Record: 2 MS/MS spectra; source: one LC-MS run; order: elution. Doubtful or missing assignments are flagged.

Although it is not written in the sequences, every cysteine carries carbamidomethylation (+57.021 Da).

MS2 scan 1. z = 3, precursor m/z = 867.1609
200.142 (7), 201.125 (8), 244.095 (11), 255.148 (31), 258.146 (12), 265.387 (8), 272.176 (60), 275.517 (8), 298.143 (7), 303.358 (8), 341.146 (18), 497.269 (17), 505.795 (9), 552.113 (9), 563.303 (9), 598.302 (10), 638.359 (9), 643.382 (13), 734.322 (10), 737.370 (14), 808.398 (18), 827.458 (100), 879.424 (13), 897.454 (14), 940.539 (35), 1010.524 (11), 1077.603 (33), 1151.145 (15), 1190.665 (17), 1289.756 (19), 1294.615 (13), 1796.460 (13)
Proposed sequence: WLPAGDALLQMIVIHLPSPVTAQK with an M+1 precursor (tentative)
Measured neutral mass: 2598.461 Da (M+1 peak)
Fragment matches: internal VT 201.13, internal AGD 244.10, y2-NH3 258.15, a2 272.18, internal PAGD 341.15, internal PVTAQ 497.27, y6 643.38, y8 827.46, y9 940.54, y10 1077.60, y12 1289.76

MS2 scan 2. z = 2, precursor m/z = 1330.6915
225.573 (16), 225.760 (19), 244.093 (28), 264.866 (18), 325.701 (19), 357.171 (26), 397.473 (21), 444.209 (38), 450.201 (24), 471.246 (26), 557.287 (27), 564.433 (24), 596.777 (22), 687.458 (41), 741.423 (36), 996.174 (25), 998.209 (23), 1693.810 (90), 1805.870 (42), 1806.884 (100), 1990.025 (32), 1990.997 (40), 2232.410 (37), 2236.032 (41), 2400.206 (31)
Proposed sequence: no confident match
Measured neutral mass: 2659.368 Da

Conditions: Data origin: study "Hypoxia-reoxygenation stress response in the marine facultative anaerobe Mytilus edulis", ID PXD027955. The origin of the sample is Mytilus edulis. The sample: material: digestive gland mitochondria; extract: phosphoprotein enrichment; treatment: hypoxia-reoxygenation (10 min anoxia, 15 min reoxygenation). Cleaved with trypsin. The mass spectrometer used for acquisition was Q Exactive.